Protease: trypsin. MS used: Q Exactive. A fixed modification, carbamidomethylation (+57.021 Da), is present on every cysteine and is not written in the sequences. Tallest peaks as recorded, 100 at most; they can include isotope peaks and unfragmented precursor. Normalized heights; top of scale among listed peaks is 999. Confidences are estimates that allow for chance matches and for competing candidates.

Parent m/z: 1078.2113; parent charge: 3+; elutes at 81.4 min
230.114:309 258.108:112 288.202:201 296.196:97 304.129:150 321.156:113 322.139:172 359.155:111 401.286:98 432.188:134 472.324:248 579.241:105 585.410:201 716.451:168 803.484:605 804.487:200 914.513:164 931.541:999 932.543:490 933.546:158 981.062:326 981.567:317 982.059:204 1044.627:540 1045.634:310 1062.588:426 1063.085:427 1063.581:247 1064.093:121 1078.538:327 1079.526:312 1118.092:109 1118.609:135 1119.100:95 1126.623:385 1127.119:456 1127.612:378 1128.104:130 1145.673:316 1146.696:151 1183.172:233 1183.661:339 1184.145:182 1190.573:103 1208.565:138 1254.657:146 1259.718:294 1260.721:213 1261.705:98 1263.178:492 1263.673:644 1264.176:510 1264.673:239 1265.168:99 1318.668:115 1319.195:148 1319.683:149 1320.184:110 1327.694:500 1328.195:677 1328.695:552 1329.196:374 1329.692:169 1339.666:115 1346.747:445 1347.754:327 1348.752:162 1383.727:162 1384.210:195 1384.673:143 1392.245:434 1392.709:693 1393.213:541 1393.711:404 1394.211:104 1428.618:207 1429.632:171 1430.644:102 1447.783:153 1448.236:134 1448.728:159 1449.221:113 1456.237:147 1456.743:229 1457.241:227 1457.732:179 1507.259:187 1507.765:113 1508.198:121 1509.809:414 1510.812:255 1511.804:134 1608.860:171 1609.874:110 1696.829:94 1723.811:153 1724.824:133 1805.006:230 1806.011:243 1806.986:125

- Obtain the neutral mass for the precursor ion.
  3231.612 Da = 3 × (m/z − 1.00728).

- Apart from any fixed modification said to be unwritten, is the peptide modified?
  Nope.

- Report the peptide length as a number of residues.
  It has 27 residues.

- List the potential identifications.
  - GYTQEECLQYRPVVYSNTIQSMIAIIR, 0.99

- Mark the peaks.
  230.114 is int TQ, 258.108 is int QE, 288.202 is y2, 296.196 is int PVV, 304.129 is b3-H2O, 322.139 is b3, 359.155 is int TQE, 401.286 is y3, 432.188 is b4-H2O, 472.324 is y4, 579.241 is b5, 585.410 is y5, 716.451 is y6, 803.484 is y7, 804.487 is y7 isotope, 914.513 is y8-NH3, 931.541 is y8, 932.543 is y8 isotope, 933.546 is y8 2nd isotope, 981.062 is y17++, 981.567 is y17++ isotope, 1044.627 is y9, 1045.634 is y9 isotope, 1062.588 is y18++, 1063.085 is y18++ isotope, 1063.581 is y18++ 2nd isotope, 1118.092 is y19-NH3++, 1126.623 is y19++, 1127.119 is y19++ isotope, 1127.612 is y19++ 2nd isotope, 1145.673 is y10, 1183.172 is y20++, 1254.657 is y21-NH3++, 1259.718 is y11, 1260.721 is y11 isotope, 1263.178 is y21++, 1263.673 is y21++ isotope, 1264.176 is y21++ 2nd isotope, 1264.673 is y21++ 3rd isotope, 1319.195 is y22-NH3++, 1327.694 is y22++, 1328.195 is y22++ isotope, 1328.695 is y22++ 2nd isotope, 1329.196 is y22++ 3rd isotope, 1346.747 is y12, 1347.754 is y12 isotope, 1348.752 is y12 2nd isotope, 1428.618 is b11, 1429.632 is b11 isotope, 1430.644 is b11 2nd isotope, 1456.237 is y24++, 1456.743 is y24++ isotope, 1457.241 is y24++ 2nd isotope, 1457.732 is y24++ 3rd isotope, 1509.809 is y13, 1510.812 is y13 isotope, 1511.804 is y13 2nd isotope, 1608.860 is y14, 1609.874 is y14 isotope, 1723.811 is b14, 1724.824 is b14 isotope, 1805.006 is y16, 1806.011 is y16 isotope